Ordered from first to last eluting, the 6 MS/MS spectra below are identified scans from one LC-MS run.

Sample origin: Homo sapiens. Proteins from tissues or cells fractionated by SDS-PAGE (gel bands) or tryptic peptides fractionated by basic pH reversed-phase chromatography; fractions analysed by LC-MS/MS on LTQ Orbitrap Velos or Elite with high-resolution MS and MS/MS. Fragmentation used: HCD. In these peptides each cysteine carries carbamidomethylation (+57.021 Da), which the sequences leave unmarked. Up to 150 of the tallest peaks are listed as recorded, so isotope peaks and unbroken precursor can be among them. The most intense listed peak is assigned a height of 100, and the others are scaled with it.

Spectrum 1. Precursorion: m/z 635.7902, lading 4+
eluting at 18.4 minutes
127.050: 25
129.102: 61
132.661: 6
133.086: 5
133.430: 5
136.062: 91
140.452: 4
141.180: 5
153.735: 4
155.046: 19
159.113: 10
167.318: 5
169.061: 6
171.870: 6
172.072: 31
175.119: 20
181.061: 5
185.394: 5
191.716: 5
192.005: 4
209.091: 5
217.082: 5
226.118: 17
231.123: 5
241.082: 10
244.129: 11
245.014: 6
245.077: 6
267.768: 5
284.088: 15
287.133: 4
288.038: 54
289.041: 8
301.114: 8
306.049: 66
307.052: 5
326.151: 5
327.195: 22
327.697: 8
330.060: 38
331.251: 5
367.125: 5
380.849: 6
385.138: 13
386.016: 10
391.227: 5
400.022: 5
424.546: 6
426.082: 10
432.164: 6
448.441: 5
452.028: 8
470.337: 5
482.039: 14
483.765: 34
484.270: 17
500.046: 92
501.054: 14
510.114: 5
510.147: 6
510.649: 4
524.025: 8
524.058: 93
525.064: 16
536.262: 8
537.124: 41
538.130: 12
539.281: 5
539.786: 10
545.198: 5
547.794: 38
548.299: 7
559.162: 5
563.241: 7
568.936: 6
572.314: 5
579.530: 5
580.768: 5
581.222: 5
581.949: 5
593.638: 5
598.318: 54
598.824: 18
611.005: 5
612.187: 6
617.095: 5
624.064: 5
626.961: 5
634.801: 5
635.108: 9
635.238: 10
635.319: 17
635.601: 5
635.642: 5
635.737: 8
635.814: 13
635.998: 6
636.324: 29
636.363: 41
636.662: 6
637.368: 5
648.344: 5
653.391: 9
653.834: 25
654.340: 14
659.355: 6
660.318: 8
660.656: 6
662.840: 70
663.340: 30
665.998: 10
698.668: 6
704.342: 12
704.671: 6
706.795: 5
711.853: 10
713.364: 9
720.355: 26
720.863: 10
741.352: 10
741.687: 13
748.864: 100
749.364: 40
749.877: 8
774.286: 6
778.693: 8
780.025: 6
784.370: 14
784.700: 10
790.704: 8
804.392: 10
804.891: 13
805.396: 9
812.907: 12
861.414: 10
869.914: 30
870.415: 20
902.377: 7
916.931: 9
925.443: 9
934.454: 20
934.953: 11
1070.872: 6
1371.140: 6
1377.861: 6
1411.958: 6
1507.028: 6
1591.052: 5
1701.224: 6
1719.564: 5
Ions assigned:
mz,ion
175.119,y1 +R
653.391,y5
327.195,y5(2+)
391.227,y6(2+) +Q
483.765,y8(2+) +GQ
547.794,y9(2+) +Q
598.318,y10(2+) +T
662.840,y11(2+) +E
720.355,y12(2+) +D
748.864,y13(2+) +G
869.914,y15(2+) +NQ
665.998,y17(3+) +KE
704.342,y18(3+) +D
172.072,b2 +GN
301.114,b3 +E
539.281,y9-NH3(2+)
653.834,y11-H2O(2+)
925.443,y16-H2O(2+)
155.046,b2-NH3
284.088,b3-NH3
287.133,int TQG
327.697,y5(2+) iso1
484.270,y8(2+) iso1
548.299,y9(2+) iso1
598.824,y10(2+) iso1
654.340,y11-H2O(2+) iso1
663.340,y11(2+) iso1
704.671,y18(3+) iso1
720.863,y12(2+) iso1
749.364,y13(2+) iso1
870.415,y15(2+) iso1
Top hit: GNEEDKENQGDETQGQQPPQRR, probability 99%
Precursor error: +1.3 ppm
Bonds covered: 14 of 21
Protein: Y-box-binding protein 1 (YBX1, P67809)
Protein positions: 259-280

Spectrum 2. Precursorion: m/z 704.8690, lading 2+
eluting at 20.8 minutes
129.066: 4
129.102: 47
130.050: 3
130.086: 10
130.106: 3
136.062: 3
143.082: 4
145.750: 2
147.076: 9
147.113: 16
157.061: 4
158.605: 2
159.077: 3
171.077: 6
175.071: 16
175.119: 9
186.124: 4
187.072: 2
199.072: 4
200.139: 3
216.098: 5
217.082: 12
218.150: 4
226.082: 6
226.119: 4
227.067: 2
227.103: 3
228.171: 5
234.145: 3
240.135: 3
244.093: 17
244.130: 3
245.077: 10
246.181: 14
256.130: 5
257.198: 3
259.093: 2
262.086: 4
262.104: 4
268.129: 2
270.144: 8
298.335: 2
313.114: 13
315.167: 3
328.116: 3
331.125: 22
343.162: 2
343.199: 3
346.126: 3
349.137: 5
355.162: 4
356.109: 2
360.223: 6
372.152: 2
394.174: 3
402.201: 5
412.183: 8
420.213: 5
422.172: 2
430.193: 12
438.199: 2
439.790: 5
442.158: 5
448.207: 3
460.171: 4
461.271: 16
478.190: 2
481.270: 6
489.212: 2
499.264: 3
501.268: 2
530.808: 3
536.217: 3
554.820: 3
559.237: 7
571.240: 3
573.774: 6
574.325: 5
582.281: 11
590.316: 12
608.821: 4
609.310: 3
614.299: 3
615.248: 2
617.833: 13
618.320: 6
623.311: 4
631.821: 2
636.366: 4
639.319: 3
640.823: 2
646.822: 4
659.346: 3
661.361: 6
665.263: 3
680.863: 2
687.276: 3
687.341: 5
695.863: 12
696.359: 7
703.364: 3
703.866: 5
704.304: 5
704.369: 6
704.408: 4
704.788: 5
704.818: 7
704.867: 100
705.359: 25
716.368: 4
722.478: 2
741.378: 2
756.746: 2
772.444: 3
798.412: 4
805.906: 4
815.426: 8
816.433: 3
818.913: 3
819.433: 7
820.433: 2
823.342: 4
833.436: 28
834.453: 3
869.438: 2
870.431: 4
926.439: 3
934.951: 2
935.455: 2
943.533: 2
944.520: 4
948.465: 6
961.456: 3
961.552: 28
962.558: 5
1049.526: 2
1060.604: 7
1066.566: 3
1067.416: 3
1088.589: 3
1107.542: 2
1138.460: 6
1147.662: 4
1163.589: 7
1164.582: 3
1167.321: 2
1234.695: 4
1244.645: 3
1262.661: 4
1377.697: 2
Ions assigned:
mz,ion
147.113,y1 +K
246.181,y2 +V
360.223,y3 +N
461.271,y4 +T
590.316,y5 +E
833.436,y7 +KD
481.270,y8(2+) +K
1060.604,y9 +V
530.808,y9(2+)
574.325,y10(2+) +S
617.833,y11(2+) +S
661.361,y12(2+) +S
175.071,b2 +SS
262.104,b3 +S
349.137,b4 +S
448.207,b5 +V
819.433,b8 +KKD
948.465,b9 +E
1049.526,b10 +T
582.281,b11(2+) +N
631.821,b12(2+) +V
129.102,y1-H2O
130.086,y1-NH3
228.171,y2-H2O
343.199,y3-NH3
687.341,y6-H2O
815.426,y7-H2O
944.520,y8-NH3
157.061,b2-H2O
244.093,b3-H2O
331.125,b4-H2O
430.193,b5-H2O
573.774,b11-NH3(2+)
623.311,b12-NH3(2+)
147.076,a2
420.213,a5
695.863,parent-H2O(2+)
704.867,parent(2+)
216.098,int TN
217.082,int DE-CO
227.067,int DE-H2O
244.130,int KD
245.077,int DE
257.198,int KK
315.167,int TNV
328.116,int DET-H2O
346.126,int DET
460.171,int DETN
501.268,int KKDE
130.106,y1-H2O iso1
696.359,parent-H2O(2+) iso1
816.433,y7-H2O iso1
820.433,b8 iso1
Top hit: SSSSVKKDETNVK, probability 99%
Precursor error: +2.1 ppm
Bonds covered: 11 of 12
Protein: Heterogeneous nuclear ribonucleoproteins C1/C2 (HNRNPC, P07910)
Protein positions: 238-250

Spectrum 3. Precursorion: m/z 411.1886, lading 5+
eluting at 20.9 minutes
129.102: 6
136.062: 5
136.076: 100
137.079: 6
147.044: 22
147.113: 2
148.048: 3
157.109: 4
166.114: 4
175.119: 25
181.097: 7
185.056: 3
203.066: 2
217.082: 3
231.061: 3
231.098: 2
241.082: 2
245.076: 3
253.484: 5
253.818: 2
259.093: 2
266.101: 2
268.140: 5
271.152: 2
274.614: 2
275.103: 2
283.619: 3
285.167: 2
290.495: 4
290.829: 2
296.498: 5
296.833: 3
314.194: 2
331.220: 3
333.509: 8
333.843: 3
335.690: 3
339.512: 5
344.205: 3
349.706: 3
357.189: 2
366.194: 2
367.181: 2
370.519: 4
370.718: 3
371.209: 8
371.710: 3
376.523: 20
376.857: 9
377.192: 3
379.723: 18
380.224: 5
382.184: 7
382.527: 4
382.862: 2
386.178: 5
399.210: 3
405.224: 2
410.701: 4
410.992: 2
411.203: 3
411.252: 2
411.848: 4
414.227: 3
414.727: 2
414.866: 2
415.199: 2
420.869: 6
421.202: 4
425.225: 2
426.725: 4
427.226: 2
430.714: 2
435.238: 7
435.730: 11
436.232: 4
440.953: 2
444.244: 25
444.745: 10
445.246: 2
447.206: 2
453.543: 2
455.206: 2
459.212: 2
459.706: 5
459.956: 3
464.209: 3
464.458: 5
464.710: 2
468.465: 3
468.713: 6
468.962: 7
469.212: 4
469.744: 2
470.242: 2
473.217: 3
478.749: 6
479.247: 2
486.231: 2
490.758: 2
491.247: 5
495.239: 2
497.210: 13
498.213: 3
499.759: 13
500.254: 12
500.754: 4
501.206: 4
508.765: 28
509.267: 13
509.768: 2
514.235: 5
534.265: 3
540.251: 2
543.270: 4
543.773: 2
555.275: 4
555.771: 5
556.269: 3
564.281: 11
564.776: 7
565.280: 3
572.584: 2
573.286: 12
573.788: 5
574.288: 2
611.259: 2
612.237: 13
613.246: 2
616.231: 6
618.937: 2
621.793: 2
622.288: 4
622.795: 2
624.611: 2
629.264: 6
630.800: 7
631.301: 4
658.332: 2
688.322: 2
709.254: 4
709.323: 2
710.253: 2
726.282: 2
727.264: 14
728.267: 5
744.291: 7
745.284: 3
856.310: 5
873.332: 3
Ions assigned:
mz,ion
175.119,y1 +R
331.220,y2 +R
166.114,y2(2+)
344.205,y5(2+) +ARE
379.723,y6(2+) +A
253.484,y6(3+)
444.244,y7(2+) +E
296.498,y7(3+)
508.765,y8(2+) +E
339.512,y8(3+)
573.286,y9(2+) +E
382.527,y9(3+)
630.800,y10(2+) +D
420.869,y10(3+)
459.212,y11(3+) +D
157.109,y1-H2O
314.194,y2-NH3
335.690,y5-NH3(2+)
370.718,y6-H2O(2+)
371.209,y6-NH3(2+)
435.238,y7-H2O(2+)
435.730,y7-NH3(2+)
499.759,y8-H2O(2+)
500.254,y8-NH3(2+)
564.281,y9-H2O(2+)
621.793,y10-H2O(2+)
622.288,y10-NH3(2+)
275.103,b2-NH3
203.066,int DD-CO
217.082,int DE-CO
231.061,int DD
231.098,int EE-CO
241.082,int EE-H2O
245.076,int DE
259.093,int EE
271.152,int RN
285.167,int QR
357.189,int ARE
386.178,int RND
399.210,int QRN
501.206,int RNDD
514.235,int QRND
136.076,Imm-Y
137.079,Imm-Y iso1
253.818,y6(3+) iso1
296.833,y7(3+) iso1
371.710,y6-NH3(2+) iso1
380.224,y6(2+) iso1
382.862,y9(3+) iso1
421.202,y10(3+) iso1
436.232,y7-NH3(2+) iso1
444.745,y7(2+) iso1
445.246,y7(2+) iso2
500.754,y8-NH3(2+) iso1
509.267,y8(2+) iso1
509.768,y8(2+) iso2
573.788,y9(2+) iso1
574.288,y9(2+) iso2
631.301,y10(2+) iso1
Top hit: YQRNDDDEEEAARERR, probability 99%
Precursor error: +0.7 ppm
Bonds covered: 9 of 15
Protein: Caldesmon (CALD1, Q05682)
Protein positions: 27-42

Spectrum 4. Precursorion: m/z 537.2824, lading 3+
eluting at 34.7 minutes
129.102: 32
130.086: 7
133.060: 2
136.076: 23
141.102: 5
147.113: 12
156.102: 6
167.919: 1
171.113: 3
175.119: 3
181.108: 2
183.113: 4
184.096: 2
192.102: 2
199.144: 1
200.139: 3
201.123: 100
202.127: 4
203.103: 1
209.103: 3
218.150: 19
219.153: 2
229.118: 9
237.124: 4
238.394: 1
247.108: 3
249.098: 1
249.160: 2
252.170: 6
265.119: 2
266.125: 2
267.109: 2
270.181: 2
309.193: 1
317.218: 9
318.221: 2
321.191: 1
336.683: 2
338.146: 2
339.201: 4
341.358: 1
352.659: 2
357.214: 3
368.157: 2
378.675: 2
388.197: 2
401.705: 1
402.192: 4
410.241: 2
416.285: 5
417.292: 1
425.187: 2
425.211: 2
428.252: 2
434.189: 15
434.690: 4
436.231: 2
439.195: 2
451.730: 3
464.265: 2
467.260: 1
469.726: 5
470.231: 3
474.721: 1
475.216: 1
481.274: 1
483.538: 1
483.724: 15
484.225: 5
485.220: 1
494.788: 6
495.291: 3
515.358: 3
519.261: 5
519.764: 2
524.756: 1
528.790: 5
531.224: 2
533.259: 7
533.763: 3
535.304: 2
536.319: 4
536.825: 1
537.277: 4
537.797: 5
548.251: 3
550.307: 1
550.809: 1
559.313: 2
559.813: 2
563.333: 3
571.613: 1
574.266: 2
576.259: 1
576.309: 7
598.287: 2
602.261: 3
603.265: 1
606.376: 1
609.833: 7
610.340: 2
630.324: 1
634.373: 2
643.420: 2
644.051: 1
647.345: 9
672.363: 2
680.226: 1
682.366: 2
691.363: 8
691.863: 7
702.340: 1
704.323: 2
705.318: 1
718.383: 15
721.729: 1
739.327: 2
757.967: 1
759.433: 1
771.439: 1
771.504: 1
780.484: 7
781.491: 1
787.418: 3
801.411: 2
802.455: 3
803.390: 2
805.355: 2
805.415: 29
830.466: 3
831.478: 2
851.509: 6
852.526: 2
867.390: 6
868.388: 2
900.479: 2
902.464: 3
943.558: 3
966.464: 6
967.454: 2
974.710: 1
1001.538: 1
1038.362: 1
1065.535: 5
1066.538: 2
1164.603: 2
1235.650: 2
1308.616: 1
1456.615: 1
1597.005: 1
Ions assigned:
mz,ion
147.113,y1 +K
218.150,y2 +A
317.218,y3 +V
416.285,y4 +V
515.358,y5 +V
643.420,y6 +Q
851.509,y8 +AH
494.788,y9(2+) +H
559.313,y10(2+) +E
609.833,y11(2+) +T
691.363,y12(2+) +Y
229.118,b2 +DI
548.251,b9(2+)
129.102,y1-H2O
130.086,y1-NH3
200.139,y2-H2O
550.307,y10-H2O(2+)
682.366,y12-H2O(2+)
475.216,b4-H2O
201.123,a2
805.415,parent(2+)
171.113,int VA
181.108,int HA-CO
199.144,int VV
209.103,int HA
237.124,int YT-CO
247.108,int YT-H2O
249.098,int EH-H2O
265.119,int YT
266.125,int HQ
267.109,int EH
270.181,int VVA
338.146,int EHA
368.157,int TEH
436.231,int AHQV
439.195,int TEHA
464.265,int HQVV
531.224,int YTEH
136.076,Imm-Y
202.127,a2 iso1
219.153,y2 iso1
318.221,y3 iso1
417.292,y4 iso1
495.291,y9(2+) iso1
559.813,y10(2+) iso1
610.340,y11(2+) iso1
691.863,y12(2+) iso1
Top hit: DIYTEHAHQVVVAK, probability 99%
Precursor error: -0.4 ppm
Bonds covered: 11 of 13
Protein: WD repeat-containing protein 1 (WDR1, O75083)
Protein positions: 52-65

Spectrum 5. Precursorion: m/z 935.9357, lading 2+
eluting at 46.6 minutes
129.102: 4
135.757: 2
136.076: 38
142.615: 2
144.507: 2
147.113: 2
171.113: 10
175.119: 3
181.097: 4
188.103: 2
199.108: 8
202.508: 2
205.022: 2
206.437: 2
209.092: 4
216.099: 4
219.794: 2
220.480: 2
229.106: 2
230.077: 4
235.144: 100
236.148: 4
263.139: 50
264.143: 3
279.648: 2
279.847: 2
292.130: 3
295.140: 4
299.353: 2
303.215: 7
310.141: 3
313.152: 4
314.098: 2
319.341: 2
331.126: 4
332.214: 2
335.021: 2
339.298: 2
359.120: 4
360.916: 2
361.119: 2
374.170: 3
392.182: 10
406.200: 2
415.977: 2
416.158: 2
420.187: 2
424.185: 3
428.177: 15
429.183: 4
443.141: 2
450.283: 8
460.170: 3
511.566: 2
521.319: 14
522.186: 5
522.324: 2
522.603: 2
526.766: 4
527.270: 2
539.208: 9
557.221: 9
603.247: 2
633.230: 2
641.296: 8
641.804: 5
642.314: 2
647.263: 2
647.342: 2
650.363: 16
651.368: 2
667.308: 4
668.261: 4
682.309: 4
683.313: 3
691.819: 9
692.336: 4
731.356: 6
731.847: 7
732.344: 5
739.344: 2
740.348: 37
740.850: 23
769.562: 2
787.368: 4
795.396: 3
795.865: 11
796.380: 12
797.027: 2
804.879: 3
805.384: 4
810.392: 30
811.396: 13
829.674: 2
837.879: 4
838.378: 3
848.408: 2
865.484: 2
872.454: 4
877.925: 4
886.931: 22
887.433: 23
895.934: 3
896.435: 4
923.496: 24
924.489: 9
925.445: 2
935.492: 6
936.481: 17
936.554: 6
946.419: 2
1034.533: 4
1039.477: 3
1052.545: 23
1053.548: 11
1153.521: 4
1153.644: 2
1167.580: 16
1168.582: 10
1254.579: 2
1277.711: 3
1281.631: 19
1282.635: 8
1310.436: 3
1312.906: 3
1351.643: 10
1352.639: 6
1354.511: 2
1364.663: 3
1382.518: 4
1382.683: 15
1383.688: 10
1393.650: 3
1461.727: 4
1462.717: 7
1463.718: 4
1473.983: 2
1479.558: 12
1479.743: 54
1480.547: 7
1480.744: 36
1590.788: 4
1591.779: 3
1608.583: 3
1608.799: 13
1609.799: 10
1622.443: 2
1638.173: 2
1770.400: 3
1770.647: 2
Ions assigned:
mz,ion
147.113,y1 +K
303.215,y2 +R
450.283,y3 +F
521.319,y4 +A
650.363,y5 +E
810.392,y6 +C
526.766,y8(2+) +EI
641.296,y10(2+) +ND
691.819,y11(2+) +T
740.348,y12(2+) +P
804.879,y13(2+) +E
263.139,b2 +YV
392.182,b3 +E
129.102,y1-H2O
795.865,y13-H2O(2+)
374.170,b3-H2O
235.144,a2
171.113,int PT-CO
181.097,int PT-H2O
188.103,int TN-CO
199.108,int PT
216.099,int TN
230.077,int ND
295.140,int PTN-H2O
313.152,int PTN
331.126,int TND
359.120,int NDE
361.119,int CEA
428.177,int PTND
460.170,int TNDE
557.221,int PTNDE
136.076,Imm-Y
236.148,a2 iso1
264.143,b2 iso1
429.183,int PTND iso1
522.324,y4 iso1
527.270,y8(2+) iso1
651.368,y5 iso1
740.850,y12(2+) iso1
805.384,y13(2+) iso1
811.396,y6 iso1
Top hit: YVEPTNDEICEAFRK, probability 99%
Precursor error: +0.1 ppm
Bonds covered: 11 of 14
Protein: Vitamin D-binding protein (GC, P02774)
Protein positions: 136-150

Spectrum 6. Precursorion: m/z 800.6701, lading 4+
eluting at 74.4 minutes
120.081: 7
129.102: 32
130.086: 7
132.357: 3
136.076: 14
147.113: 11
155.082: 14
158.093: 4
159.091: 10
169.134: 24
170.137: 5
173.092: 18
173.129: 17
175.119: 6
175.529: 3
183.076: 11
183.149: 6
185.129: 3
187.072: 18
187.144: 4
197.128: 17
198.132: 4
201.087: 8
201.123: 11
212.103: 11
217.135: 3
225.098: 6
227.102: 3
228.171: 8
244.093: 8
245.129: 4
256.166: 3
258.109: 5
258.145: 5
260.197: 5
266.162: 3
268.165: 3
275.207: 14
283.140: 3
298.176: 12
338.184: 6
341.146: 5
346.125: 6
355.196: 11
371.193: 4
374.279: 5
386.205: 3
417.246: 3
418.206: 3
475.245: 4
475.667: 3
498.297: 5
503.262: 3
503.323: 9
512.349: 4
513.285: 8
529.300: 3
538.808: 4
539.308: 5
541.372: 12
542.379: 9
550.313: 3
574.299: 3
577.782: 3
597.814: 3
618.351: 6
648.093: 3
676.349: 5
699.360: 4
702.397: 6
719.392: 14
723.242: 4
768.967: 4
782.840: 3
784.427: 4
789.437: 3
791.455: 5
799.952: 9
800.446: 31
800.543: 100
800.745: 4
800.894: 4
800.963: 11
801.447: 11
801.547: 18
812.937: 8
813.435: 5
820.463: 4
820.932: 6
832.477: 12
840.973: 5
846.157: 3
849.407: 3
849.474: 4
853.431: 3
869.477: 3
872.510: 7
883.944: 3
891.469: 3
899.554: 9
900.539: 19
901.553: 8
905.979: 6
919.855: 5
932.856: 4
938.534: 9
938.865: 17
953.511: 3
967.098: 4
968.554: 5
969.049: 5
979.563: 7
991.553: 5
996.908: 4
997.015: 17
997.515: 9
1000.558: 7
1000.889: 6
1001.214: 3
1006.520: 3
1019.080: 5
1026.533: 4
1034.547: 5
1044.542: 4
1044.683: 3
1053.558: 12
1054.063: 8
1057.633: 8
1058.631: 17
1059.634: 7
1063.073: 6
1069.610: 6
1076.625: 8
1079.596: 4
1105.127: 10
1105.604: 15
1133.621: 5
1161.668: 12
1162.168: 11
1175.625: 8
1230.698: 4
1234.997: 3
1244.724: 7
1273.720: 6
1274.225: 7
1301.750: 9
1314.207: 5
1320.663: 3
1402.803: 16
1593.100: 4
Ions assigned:
mz,ion
147.113,y1 +K
275.207,y2 +K
374.279,y3 +V
503.323,y4 +E
618.351,y5 +D
719.392,y6 +T
832.477,y7 +I
979.563,y8 +F
1076.625,y9 +P
538.808,y9(2+)
968.554,y16(2+)
1019.080,y17(2+) +T
1105.127,y19(2+) +AT
1161.668,y20(2+) +L
820.463,y21(3+) +H
849.474,y22(3+) +S
938.534,y25(3+) +GPI
1000.558,y27(3+) +GE
201.087,b2 +EA
258.109,b3 +G
129.102,y1-H2O
130.086,y1-NH3
183.076,b2-H2O
997.015,b19-H2O(2+)
1053.558,b20-H2O(2+)
1175.625,b22-H2O(2+)
173.092,a2
120.081,Imm-F
136.076,Imm-Y
539.308,y9(2+) iso1
938.865,y25(3+) iso1
969.049,y16(2+) iso1
997.515,b19-H2O(2+) iso1
1000.889,y27(3+) iso1
1001.214,y27(3+) iso2
1054.063,b20-H2O(2+) iso1
1162.168,y20(2+) iso1
Top hit: EAGEGPISHLATTALQRYDLPFITDEVKK, probability 90%
Precursor error: -1.5 ppm
Bonds covered: 18 of 28
Protein: Microsomal triglyceride transfer protein large subunit (MTTP, P55157)
Protein positions: 494-522